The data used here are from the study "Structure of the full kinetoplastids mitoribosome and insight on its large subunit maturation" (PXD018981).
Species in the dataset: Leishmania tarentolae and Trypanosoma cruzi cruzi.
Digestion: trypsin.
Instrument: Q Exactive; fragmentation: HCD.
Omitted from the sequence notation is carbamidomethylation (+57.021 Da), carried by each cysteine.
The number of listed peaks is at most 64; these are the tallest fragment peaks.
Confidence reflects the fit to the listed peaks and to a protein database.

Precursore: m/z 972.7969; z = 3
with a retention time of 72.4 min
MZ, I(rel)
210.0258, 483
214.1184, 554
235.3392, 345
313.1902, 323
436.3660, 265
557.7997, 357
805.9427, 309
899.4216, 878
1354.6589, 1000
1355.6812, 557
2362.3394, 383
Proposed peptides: {"NVVHDSALFPTEHDPETKPSHEHHR": "60%"}
Neutral mass: 2915.369 Da
Annotated peaks:
- 1354.66: y11
- 899.42: y7
- 214.12: b2
- 313.19: b3